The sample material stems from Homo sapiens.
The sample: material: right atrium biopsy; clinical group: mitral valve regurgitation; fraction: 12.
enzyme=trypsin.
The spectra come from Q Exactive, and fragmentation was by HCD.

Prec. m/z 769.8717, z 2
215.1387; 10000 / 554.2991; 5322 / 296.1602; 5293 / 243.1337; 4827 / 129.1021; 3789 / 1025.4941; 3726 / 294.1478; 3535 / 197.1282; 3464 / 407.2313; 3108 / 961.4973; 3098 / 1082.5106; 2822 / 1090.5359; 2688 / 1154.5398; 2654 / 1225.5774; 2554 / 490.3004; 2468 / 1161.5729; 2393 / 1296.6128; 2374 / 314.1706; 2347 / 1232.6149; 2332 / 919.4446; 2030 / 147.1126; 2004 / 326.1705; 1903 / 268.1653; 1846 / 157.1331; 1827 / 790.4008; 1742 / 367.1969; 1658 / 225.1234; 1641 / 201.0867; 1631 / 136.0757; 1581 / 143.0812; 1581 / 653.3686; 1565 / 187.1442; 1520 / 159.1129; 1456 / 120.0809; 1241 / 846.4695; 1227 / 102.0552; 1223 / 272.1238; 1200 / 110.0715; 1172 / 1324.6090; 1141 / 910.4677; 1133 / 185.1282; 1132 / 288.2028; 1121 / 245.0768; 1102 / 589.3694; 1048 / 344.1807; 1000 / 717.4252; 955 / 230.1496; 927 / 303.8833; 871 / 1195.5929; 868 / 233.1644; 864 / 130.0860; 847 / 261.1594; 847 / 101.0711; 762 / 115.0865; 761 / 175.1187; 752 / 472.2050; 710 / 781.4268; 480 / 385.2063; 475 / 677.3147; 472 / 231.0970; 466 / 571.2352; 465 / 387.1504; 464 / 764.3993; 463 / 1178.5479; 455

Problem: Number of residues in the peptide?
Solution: It has 13 residues.

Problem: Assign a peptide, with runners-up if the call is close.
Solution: ELAAEDEQVFLM[Oxidation]K (confident, 99%)

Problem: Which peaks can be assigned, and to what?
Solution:
m/z 101.0711: immonium Q
m/z 102.0552: a_1
m/z 115.0865: int AA-CO
m/z 120.0809: immonium F
m/z 129.1021: y_1-H2O
m/z 130.0860: y_1-NH3
m/z 143.0812: int AA
m/z 147.1126: y_1
m/z 157.1331: int LA-CO
m/z 185.1282: int LA
m/z 201.0867: int AE
m/z 215.1387: a_2
m/z 225.1234: b_2-H2O
m/z 230.1496: y_2-CH4SO
m/z 233.1644: int FL-CO
m/z 243.1337: b_2
m/z 245.0768: int ED
m/z 261.1594: int FL
m/z 272.1238: int AAE
m/z 294.1478: y_2
m/z 296.1602: b_3-H2O
m/z 314.1706: b_3
m/z 367.1969: b_4-H2O
m/z 385.2063: b_4
m/z 387.1504: int AAED
m/z 407.2313: y_3
m/z 472.2050: int DEQV
m/z 490.3004: y_4-CH4SO
m/z 554.2991: y_4
m/z 589.3694: y_5-CH4SO
m/z 653.3686: y_5
m/z 717.4252: y_6-CH4SO
m/z 764.3993: y_6-NH3
m/z 781.4268: y_6
m/z 846.4695: y_7-CH4SO
m/z 910.4677: y_7
m/z 961.4973: y_8-CH4SO
m/z 1025.4941: y_8
m/z 1090.5359: y_9-CH4SO
m/z 1154.5398: y_9
m/z 1161.5729: y_10-CH4SO
m/z 1225.5774: y_10
m/z 1232.6149: y_11-CH4SO
m/z 1296.6128: y_11

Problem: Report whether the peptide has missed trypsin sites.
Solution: None.

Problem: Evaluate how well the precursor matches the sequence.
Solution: From the calculated m/z, 769.8740, an error of -3.0 ppm follows.

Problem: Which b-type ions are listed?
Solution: b2, b3 and b4.

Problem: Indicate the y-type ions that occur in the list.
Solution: y1, y2, y3, y4, y5, y6, y7, y8, y9, y10 and y11.